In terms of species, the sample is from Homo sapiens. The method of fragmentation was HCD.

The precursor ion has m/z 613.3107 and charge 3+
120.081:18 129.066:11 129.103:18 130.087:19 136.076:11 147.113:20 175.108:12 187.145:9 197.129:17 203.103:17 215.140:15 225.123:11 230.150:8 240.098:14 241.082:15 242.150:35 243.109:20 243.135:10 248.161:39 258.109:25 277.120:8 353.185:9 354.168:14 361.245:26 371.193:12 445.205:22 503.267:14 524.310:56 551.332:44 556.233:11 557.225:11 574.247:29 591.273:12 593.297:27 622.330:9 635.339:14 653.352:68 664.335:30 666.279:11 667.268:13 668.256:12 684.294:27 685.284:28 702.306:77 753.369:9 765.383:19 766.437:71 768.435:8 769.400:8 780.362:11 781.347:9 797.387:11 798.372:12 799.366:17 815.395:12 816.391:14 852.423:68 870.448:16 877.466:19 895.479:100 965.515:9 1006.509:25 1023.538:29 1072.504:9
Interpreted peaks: 129.10 -> y1-H2O, 130.09 -> y1-NH3, 136.08 -> imm Y, 147.11 -> y1, 175.11 -> a2, 187.15 -> int(LT-CO), 197.13 -> int(LT-H2O), 203.10 -> b2, 215.14 -> int(LT), 225.12 -> int(EI-H2O), 230.15 -> y2-H2O, 240.10 -> int(QE-H2O), 242.15 -> int(QL), 243.11 -> int(NQ), 243.14 -> int(EI), 248.16 -> y2, 258.11 -> int(QE), 353.19 -> int(EQL-H2O), 361.25 -> y3, 371.19 -> int(EQL), 445.21 -> b4, 503.27 -> y8-H2O++, 524.31 -> y4, 556.23 -> b5-H2O, 557.23 -> b5-NH3, 574.25 -> b5, 635.34 -> y5-H2O, 653.35 -> y5, 684.29 -> b6-H2O, 685.28 -> b6-NH3, 702.31 -> b6, 766.44 -> y6, 797.39 -> b7-H2O, 798.37 -> b7-NH3, 815.40 -> b7, 877.47 -> y7-H2O, 895.48 -> y7, 1006.51 -> y8-NH3, 1023.54 -> y8
Plausible peptides:
1. TTNQEQLQEIEYLTK - very strong, 99%
Elemental formula: C79H128N20O30 | Calculated monoisotopic mass: 1836.9105 Da